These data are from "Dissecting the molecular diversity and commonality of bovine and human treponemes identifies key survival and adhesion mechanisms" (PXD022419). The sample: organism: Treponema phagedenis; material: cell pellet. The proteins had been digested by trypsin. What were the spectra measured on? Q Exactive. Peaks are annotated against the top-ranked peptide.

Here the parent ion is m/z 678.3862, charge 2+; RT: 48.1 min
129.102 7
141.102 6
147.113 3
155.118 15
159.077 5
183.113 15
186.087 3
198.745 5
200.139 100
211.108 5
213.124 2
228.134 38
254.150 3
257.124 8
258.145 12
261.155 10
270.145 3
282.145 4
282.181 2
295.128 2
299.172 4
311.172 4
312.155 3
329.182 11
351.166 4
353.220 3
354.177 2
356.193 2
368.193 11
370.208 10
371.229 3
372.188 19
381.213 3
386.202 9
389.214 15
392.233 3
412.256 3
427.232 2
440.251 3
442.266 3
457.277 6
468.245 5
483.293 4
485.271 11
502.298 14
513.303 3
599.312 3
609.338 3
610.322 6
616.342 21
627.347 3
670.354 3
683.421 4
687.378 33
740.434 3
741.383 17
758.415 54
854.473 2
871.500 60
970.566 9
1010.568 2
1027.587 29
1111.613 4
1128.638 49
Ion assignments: 129.102 y1-H2O; 147.113 y1; 159.077 internal TG; 186.087 internal AN; 200.139 a2; 211.108 b2-NH3; 228.134 b2; 257.124 internal AAN; 258.145 internal TGV; 261.155 y2; 299.172 internal ANI; 311.172 b3-H2O; 312.155 b3-NH3; 329.182 b3; 356.193 internal NIQ; 368.193 b4-H2O; 370.208 internal IAAN; 371.229 internal ITGV; 372.188 y3-NH3; 386.202 b4; 389.214 y3; 427.232 internal ANIQ; 457.277 a5; 468.245 b5-NH3; 485.271 b5; 502.298 y4; 599.312 y5-NH3; 616.342 y5; 670.354 y6-NH3; 687.378 y6; 740.434 b8; 741.383 y7-NH3; 758.415 y7; 854.473 b9; 871.500 y8; 970.566 y9; 1010.568 y10-NH3; 1027.587 y10; 1111.613 y11-NH3; 1128.638 y11
Plausible peptides:
#1 NITGVIAANIQNK (very strong, 99%)
PTMs: none; Elemental formula: C58H102N18O19; Precursor mass error: +0.7 ppm; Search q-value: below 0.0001; Protein match: Do family serine endopeptidase (FUT82_02860, A0A0B7GXS8); Residues: 430-442; Measured neutral mass: 1354.758 Da